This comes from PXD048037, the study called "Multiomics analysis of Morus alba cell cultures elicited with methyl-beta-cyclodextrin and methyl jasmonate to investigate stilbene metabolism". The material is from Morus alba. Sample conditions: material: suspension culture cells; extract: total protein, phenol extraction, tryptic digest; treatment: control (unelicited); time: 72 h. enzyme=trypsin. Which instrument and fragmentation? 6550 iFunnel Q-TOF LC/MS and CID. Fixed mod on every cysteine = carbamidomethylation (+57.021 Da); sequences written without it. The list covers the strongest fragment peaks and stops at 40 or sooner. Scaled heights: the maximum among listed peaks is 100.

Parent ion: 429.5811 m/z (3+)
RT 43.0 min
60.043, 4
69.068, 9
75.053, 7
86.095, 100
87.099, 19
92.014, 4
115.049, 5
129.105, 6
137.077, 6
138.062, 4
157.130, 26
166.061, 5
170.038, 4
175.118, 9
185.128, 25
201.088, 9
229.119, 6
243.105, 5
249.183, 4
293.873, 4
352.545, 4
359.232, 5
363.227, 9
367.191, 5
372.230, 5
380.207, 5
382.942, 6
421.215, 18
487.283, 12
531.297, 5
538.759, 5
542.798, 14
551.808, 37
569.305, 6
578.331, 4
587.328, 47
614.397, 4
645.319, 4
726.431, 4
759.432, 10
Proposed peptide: LAETLDIEVKR (prob. 0.95)
Chemical formula: C56H99N15O19
Calculated mass: 1285.7242 Da
Precursor error: -2.1 ppm
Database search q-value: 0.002
From protein: Auxilin-related protein 2 (L484_009010, W9RST2)
Neutral mass: 1285.721 Da
Residues whose order the peaks leave open: T4-L5, D6-K10
Peaks accounted for: y1+ 175.118, y6+ 759.432, y8++ 487.283, y9++ 551.808, y10++ 587.328, b2+ 185.128, y9-H2O++ 542.798, a2+ 157.130, int(LD) 229.119, L/I immonium 86.095, L/I immonium isotope 87.099